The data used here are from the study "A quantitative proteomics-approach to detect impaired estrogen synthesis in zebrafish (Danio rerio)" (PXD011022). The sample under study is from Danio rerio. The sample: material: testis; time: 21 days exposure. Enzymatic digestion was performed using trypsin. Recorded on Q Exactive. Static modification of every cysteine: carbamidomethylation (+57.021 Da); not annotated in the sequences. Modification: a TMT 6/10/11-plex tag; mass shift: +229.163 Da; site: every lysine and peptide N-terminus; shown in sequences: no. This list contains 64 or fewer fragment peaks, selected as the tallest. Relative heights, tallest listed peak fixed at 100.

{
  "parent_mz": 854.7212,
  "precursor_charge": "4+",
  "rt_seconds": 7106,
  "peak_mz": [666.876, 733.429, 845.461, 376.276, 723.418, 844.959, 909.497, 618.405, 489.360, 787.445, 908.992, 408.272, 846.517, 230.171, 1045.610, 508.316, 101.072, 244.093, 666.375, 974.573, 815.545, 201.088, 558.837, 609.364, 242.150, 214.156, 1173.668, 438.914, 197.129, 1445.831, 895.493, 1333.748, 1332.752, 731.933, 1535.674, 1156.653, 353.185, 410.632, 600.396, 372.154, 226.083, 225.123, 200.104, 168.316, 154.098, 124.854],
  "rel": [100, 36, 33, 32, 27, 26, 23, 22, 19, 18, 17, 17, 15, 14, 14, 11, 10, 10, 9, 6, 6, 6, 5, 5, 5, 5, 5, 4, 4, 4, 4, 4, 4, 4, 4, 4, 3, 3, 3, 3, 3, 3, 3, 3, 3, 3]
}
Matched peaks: 376.276: y1, 489.360: y2, 618.405: y3, 733.429: y4, 846.517: y5, 974.573: y6, 1045.610: y7, 1173.668: y8, 815.545: b3, 408.272: b3(2+), 508.316: b5(2+), 558.837: b6(2+), 609.364: b7(2+), 1332.752: b8, 666.876: b8(2+), 1445.831: b9, 723.418: b9(2+), 787.445: b10(2+), 844.959: b11(2+), 908.992: b12(2+), 600.396: y3-H2O, 1156.653: y8-NH3, 200.104: internal-QA, 201.088: internal-AE, 214.156: internal-LQ-CO, 242.150: internal-LQ, 244.093: internal-QD, 372.154: internal-QDQ, 101.072: immonium Q, 230.171: cleaved tag, 845.461: b11(2+)+i, 909.497: b12(2+)+i, 1333.748: b8+i
Plausible peptides:
- KLDAETTDLQDQIAELQAQIDELK	99%
Elemental formula: C140[13C]12H254N33[15N]3O51 | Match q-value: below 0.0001 | Source protein: Myosin-10 isoform X1 (myh10, A0A8M3BA62) | Measured neutral mass: 3414.856 Da